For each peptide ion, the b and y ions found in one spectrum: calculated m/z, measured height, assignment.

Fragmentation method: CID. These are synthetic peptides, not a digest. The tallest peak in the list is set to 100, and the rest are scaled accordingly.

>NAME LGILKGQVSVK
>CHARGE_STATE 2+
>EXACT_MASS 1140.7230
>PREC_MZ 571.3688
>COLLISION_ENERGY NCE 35
# Ion m/z,I %,label
171.1128,1,b2
246.1812,4,y2
263.1916,1,b5++
284.1969,28,b3
309.1845,1,y6++
333.2133,8,y3
373.2320,4,y7++
397.2809,10,b4
405.2658,1,b8++
429.7740,14,y8++
432.2816,5,y4
448.7818,1,b9++
486.3160,19,y9++
498.3160,1,b10++
514.8268,36,y10++
525.3759,5,b5
560.3402,3,y5
582.3973,2,b6
617.3617,100,y6
710.4559,4,b7
745.4567,60,y7
809.5244,10,b8
858.5407,33,y8
896.5564,9,b9
971.6248,2,y9
995.6248,17,b10
1028.6462,1,y10

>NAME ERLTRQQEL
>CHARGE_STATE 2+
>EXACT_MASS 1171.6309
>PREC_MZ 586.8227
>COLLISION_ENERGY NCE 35
# Ion m/z,I %,label
250.6450,1,b4++
261.1445,1,y2
286.1510,4,b2
328.6956,3,b5++
337.1850,1,y5++
389.2031,1,y3
392.7249,4,b6++
399.2350,1,b3
444.2509,1,y7++
456.7541,12,b7++
500.2827,5,b4
517.2617,1,y4
521.2755,31,b8++
522.3015,100,y8++
656.3839,5,b5
673.3628,2,y5
774.4105,7,y6
784.4424,1,b6
887.4945,12,y7
912.5010,1,b7
1041.5436,1,b8
1043.5956,1,y8

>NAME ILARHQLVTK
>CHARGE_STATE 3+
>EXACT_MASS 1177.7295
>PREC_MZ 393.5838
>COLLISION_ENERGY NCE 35
# Ion m/z,I %,label
124.5839,1,y2++
147.1128,1,y1
174.1181,1,y3++
227.1754,6,b2
248.1605,2,y2
294.6894,1,y5++
296.1899,2,b5++
298.2125,1,b3
347.2289,2,y3
360.2192,4,b6++
363.2189,1,y6++
416.7612,4,b7++
441.2694,2,y7++
454.3136,1,b4
460.3130,3,y4
466.2954,4,b8++
476.7880,100,y8++
516.8193,4,b9++
533.3300,53,y9++
588.3715,1,y5
591.3726,2,b5
719.4311,1,b6
725.4304,1,y6
832.5152,1,b7
881.5316,1,y7
931.5836,1,b8

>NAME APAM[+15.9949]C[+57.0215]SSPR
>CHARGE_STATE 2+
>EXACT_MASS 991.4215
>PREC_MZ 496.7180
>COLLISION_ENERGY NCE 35
# Ion m/z,I %,label
169.0972,5,b2
175.1190,4,y1
240.1343,4,b3
272.1717,7,y2
303.6368,2,y5++
359.2037,9,y3
377.1545,5,y6++
387.1697,4,b4
412.6731,11,y7++
446.2358,10,y4
461.1995,100,y8++
547.2003,3,b5
606.2664,21,y5
634.2324,3,b6
721.2643,2,b7
753.3018,10,y6
818.3171,3,b8
824.3389,23,y7
921.3917,1,y8